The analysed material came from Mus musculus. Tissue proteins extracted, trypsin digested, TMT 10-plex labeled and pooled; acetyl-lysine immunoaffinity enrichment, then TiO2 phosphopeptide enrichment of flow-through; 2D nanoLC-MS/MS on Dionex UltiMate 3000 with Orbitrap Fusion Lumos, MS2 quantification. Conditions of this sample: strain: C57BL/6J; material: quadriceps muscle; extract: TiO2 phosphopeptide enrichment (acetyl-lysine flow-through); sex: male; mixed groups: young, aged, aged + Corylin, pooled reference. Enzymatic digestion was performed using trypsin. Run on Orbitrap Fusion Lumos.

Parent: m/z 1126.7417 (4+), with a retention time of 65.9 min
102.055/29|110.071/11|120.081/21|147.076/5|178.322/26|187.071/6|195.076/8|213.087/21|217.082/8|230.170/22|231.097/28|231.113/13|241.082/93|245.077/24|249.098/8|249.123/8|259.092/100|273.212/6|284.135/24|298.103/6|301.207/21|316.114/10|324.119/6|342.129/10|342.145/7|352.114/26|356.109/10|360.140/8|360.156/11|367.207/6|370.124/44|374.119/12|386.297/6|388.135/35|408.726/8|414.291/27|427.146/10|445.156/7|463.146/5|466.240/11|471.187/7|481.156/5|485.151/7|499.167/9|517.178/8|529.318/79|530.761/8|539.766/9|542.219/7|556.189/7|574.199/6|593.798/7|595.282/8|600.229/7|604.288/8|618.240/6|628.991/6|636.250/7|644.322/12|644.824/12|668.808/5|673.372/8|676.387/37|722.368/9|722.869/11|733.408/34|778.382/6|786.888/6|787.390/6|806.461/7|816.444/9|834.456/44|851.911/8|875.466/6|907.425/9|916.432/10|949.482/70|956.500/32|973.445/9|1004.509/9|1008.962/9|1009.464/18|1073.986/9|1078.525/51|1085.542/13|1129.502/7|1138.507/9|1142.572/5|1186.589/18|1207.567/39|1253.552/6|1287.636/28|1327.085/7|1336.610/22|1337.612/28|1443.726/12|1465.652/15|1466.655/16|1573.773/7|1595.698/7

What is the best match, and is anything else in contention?
1) (tmt)-AIDFGTDEEEEEEEFTEEEADEEEGVTTEGK(tmt)EEHQ (almost certain, 99%)

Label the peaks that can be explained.
int EE	259.092
int EE-18	241.082
b(3)	529.318
b(7)	949.482
b(8)	1078.525
b(6)	834.456
int EEE-18	370.124
b(9)	1207.567
b(4)	676.387
int EEE	388.135
b(5)	733.408
y(6)	956.500
imm E	102.055
int TE	231.097
y(9)	1287.636
b(10) isotope	1337.612
b(2)	414.291
y(2)	284.135
int DE	245.077
whole tag	230.170
b(10)	1336.610
b(1)	301.207
imm F	120.081
int TE-18	213.087
y(16)(2+) isotope	1009.464
y(8)	1186.589
b(11) isotope	1466.655
b(11)	1465.652
int FT-18	231.113
y(7)	1085.542
y(11)	1443.726
y(9)(2+) isotope	644.824
int DEE	374.119
y(9)(2+)	644.322
imm H	110.071
y(11)(2+) isotope	722.869
int EAD	316.114
int TEE-18	342.129
int DEE-18	356.109
b(6)-18	816.444
y(11)(2+)	722.368
y(15)(2+)	973.445
y(16)(2+)	1008.962
y(14)-17(2+)	907.425
int EGK(tmt)E	673.372
int TD	217.082
int EEEE	517.178
int TEE	360.140
int FT	249.123
y(18)-17(2+)	1129.502
a(6)	806.461
y(4)	542.219
int EEAD	445.156
y(8)(2+)	593.798
int EAD-18	298.103
int AD	187.071
y(12)(2+) isotope	787.390
y(12)(2+)	786.888
y(12)-17(2+)	778.382
a(1)	273.212
a(2)	386.297
y(1)	147.076

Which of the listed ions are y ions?
y1, y2, y4, y6, y7, y8, y9, y11, y12, y15 and y16.

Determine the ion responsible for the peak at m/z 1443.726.
The peak at m/z 1443.726 belongs to y(11), i.e. the last 11 residues (GVTTEGKEEHQ), charge 1+.

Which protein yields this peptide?
RING-type E3 ubiquitin transferase (Trim63, F8VPZ1), residues 321 to 355.

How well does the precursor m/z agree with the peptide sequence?
With a calculated m/z of 1126.7397, the error comes to +1.7 ppm.